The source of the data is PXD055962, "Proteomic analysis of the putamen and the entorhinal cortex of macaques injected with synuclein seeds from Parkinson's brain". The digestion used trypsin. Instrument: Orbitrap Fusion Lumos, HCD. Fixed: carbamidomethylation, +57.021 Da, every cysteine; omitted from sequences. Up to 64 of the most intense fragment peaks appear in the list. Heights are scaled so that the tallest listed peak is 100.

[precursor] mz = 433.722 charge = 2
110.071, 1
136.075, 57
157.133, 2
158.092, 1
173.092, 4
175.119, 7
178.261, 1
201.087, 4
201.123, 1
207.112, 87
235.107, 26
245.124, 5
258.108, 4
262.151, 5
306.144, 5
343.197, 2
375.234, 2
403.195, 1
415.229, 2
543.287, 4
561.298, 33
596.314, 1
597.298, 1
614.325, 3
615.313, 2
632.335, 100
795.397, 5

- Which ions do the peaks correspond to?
  175.12 y1 +R, 262.15 y2 +S, 375.23 y3 +I, 561.30 y5 +EG, 632.34 y6 +A, 795.40 y7 +Y, 235.11 b2 +AY, 306.14 b3 +A, 158.09 y1-NH3, 245.12 y2-NH3, 415.23 y4-NH3, 543.29 y5-H2O, 614.33 y6-H2O, 615.31 y6-NH3, 207.11 a2, 173.09 int. AE-CO, 201.09 int. AE, 201.12 int. IS, 258.11 int. AEG, 136.08 Imm-Y

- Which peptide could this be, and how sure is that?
  - AYAEGISR 99%

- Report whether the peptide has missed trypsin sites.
  No, none.

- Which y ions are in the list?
  y1, y2, y3, y5, y6 and y7.